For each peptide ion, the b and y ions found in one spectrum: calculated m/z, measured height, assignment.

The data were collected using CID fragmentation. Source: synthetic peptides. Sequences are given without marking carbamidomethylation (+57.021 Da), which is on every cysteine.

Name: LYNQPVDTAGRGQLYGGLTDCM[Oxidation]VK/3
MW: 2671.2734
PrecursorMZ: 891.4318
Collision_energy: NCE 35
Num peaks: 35
277.155 1 b2
391.198 2 b3
519.256 5 b4
553.247 3 y4
580.260 2 y10²⁺
636.802 1 y11²⁺
668.274 4 y5
700.831 4 y12²⁺
715.377 2 b6
729.342 2 y13²⁺
757.392 9 b14²⁺
769.322 8 y6
807.392 2 y14²⁺
830.404 9 b7
835.903 6 y15²⁺
838.923 9 b15²⁺
867.434 4 b16²⁺
871.422 4 y16²⁺
882.406 8 y7
921.945 9 y17²⁺
931.452 2 b8
939.427 6 y8
952.487 5 b18²⁺
979.459 9 y18²⁺
996.449 14 y9
1002.489 2 b9
1028.993 4 y19²⁺
1060.524 3 b20²⁺
1077.520 100 y20²⁺
1141.549 7 y21²⁺
1159.512 9 y10
1198.570 15 y22²⁺
1215.612 2 b11
1263.591 2 b23²⁺
1272.633 4 b12

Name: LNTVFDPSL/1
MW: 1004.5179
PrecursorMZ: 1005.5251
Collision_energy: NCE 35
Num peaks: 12
316.187 13 y3
329.182 3 b3
428.250 15 b4
431.214 11 y4
575.319 13 b5
578.282 16 y5
677.350 8 y6
690.346 100 b6
778.398 2 y7
787.398 8 b7
874.430 78 b8
892.441 18 y8

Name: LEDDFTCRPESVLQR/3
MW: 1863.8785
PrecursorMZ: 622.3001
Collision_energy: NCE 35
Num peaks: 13
243.134 7 b2
358.161 2 b3
473.188 2 b4
492.783 4 y8²⁺
519.221 2 b8²⁺
572.798 4 y9²⁺
602.362 2 y5
696.856 12 y11²⁺
754.370 12 y12²⁺
811.883 100 y13²⁺
828.457 4 y7
876.404 14 y14²⁺
881.335 2 b7

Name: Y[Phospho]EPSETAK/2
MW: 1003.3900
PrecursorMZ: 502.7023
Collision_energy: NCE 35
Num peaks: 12
316.666 3 y6²⁺
319.198 2 y3
373.080 63 b2
448.240 4 y4
470.132 17 b3
535.272 3 y5
557.164 2 b4
632.325 100 y6
686.207 2 b5
761.368 1 y7
787.255 1 b6
858.292 2 b7

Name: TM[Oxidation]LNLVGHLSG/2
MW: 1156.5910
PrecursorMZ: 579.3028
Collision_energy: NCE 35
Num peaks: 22
249.090 17 b2
276.155 4 y3
341.698 1 y7²⁺
362.174 8 b3
398.719 2 y8²⁺
413.214 9 y4
441.729 29 b8²⁺
455.261 4 y9²⁺
470.236 64 y5
476.217 13 b4
498.271 45 b9²⁺
528.779 12 y10²⁺
541.787 100 b10²⁺
569.304 49 y6
589.301 11 b5
682.388 15 y7
688.370 25 b6
745.391 6 b7
796.431 26 y8
882.450 10 b8
909.515 53 y9
995.534 10 b9

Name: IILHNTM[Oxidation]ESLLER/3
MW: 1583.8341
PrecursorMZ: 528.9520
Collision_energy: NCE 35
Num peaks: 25
175.119 2 y1
227.175 8 b2
265.668 1 y4²⁺
304.162 8 y2
309.184 1 y5²⁺
417.246 37 y3
420.226 9 b7²⁺
447.223 5 y7²⁺
477.318 1 b4
484.747 13 b8²⁺
497.747 3 y8²⁺
554.769 1 y9²⁺
584.805 8 b10²⁺
591.361 2 b5
617.362 14 y5
623.298 2 y10²⁺
641.347 2 b11²⁺
679.840 100 y11²⁺
692.409 3 b6
705.869 2 b12²⁺
736.382 12 y12²⁺
746.404 14 y6
839.444 3 b7
968.487 2 b8
1055.519 3 b9

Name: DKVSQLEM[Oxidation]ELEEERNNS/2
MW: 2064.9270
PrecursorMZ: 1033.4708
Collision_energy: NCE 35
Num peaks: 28
343.198 6 b3
430.230 3 b4
490.237 23 y4
558.288 6 b5
619.279 32 y5
671.372 13 b6
748.322 45 y6
800.415 16 b7
866.907 13 b14²⁺
877.365 39 y7
911.910 3 y15²⁺
923.928 19 b15²⁺
947.450 6 b8
975.957 100 y16²⁺
980.949 39 b16²⁺
990.449 32 y8
1076.493 10 b9
1119.491 19 y9
1189.577 16 b10
1266.527 29 y10
1318.620 23 b11
1395.569 29 y11
1447.662 19 b12
1508.653 19 y12
1576.705 13 b13
1636.712 6 y13
1723.744 26 y14
1822.812 6 y15

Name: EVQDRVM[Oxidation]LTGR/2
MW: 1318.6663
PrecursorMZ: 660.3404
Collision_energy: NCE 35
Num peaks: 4
424.742 7 y7²⁺
593.308 1 y5
595.819 4 y10²⁺
628.305 100 b5

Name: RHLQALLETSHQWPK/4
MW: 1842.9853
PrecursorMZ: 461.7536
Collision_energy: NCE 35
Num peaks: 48
147.113 7 y1
179.108 7 b4³⁺
204.129 7 b3²⁺
215.626 4 y3²⁺
244.166 16 y2
261.470 5 y6³⁺
268.159 84 b4²⁺
278.177 2 b7³⁺
294.167 47 b2
295.152 13 y7³⁺
303.677 62 b5²⁺
338.166 4 y8³⁺
348.185 22 y5²⁺
360.219 33 b6²⁺
375.861 5 y9³⁺
383.884 4 b10³⁺
391.701 9 y6²⁺
407.251 42 b3
413.556 11 y10³⁺
416.761 24 b7²⁺
429.570 11 b11³⁺
430.245 13 y3
437.235 15 y11³⁺
442.225 75 y7²⁺
472.257 73 b12³⁺
481.283 22 b8²⁺
506.746 31 y8²⁺
517.616 24 y13³⁺
531.806 13 b9²⁺
534.283 4 b13³⁺
535.310 13 b4
558.303 22 y4
563.288 100 y9²⁺
566.634 9 b14³⁺
575.322 4 b10²⁺
606.347 33 b5
619.830 55 y10²⁺
643.852 2 b11²⁺
655.349 100 y11²⁺
695.362 16 y5
707.881 16 b12²⁺
719.431 40 b6
775.920 5 y13²⁺
782.394 7 y6
800.921 15 b13²⁺
832.515 4 b7
883.442 7 y7
1012.485 5 y8

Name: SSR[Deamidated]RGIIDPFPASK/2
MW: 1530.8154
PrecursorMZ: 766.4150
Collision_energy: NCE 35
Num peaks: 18
402.235 21 y4
488.258 1 b4
549.303 2 y5
600.840 3 y11²⁺
646.356 99 y6
658.363 3 b6
693.362 1 b13²⁺
722.899 2 y13²⁺
771.447 1 b7
874.467 2 y8
886.474 100 b8
983.527 1 b9
1044.572 3 y10
1130.595 14 b10
1227.648 1 b11
1298.685 2 b12
1357.759 2 y12
1385.717 1 b13